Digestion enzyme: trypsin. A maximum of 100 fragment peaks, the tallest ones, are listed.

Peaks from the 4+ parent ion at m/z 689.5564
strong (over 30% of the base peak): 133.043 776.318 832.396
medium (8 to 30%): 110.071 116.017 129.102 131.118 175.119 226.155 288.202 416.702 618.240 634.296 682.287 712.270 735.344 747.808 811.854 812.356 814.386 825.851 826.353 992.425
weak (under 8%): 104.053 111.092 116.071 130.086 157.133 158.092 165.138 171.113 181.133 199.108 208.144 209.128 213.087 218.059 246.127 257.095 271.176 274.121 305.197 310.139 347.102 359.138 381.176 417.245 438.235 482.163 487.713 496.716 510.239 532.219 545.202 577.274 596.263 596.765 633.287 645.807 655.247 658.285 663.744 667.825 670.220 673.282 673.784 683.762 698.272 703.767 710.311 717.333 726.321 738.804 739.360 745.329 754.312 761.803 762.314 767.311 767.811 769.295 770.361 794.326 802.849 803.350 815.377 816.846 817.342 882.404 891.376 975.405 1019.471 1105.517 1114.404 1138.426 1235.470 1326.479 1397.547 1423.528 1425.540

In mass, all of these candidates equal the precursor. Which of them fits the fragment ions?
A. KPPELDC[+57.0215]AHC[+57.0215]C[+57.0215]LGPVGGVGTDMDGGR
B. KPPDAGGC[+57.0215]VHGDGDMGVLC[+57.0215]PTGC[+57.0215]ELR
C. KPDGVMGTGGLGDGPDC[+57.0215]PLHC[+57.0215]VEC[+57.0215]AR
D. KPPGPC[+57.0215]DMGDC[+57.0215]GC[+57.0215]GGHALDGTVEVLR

B, sequence KPPDAGGC[+57.0215]VHGDGDMGVLC[+57.0215]PTGC[+57.0215]ELR. b and y ions with a match: 2 for A, 22 for B, 5 for C and 3 for D.

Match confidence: almost certain
Labelled peaks:
mz,ion
175.119,y1
288.202,y2
417.245,y3
209.128,y3(2+)
577.274,y4
634.296,y5
735.344,y6
832.396,y7
416.702,y7(2+)
992.425,y8
496.716,y8(2+)
1105.517,y9
226.155,b2
438.235,b4
882.404,b9
1019.471,b10
510.239,b10(2+)
596.263,b12(2+)
682.287,b14(2+)
747.808,b15(2+)
776.318,b16(2+)
825.851,b17(2+)
158.092,y1-NH3
271.176,y2-NH3
717.333,y6-H2O
814.386,y7-H2O
815.377,y7-NH3
975.405,y8-NH3
487.713,y8-H2O(2+)
745.329,y13-H2O(2+)
208.144,b2-H2O
305.197,b3-H2O
673.282,b14-H2O(2+)
738.804,b15-H2O(2+)
767.311,b16-H2O(2+)
767.811,b16-NH3(2+)
816.846,b17-H2O(2+)
817.342,b17-NH3(2+)
171.113,internal PT-CO
199.108,internal PT
213.087,internal PD
218.059,internal GC[+57.0215]
246.127,internal LC[+57.0215]-CO
274.121,internal LC[+57.0215]
310.139,internal PPD
347.102,internal GC[+57.0215]E
359.138,internal C[+57.0215]PT
381.176,internal PPDA
545.202,internal PTGC[+57.0215]E
658.285,internal PTGC[+57.0215]EL
104.053,imm. M
110.071,imm. H
133.043,imm. C(cam)
596.765,b12(2+)+i
673.784,b14-H2O(2+)+i
826.353,b17(2+)+i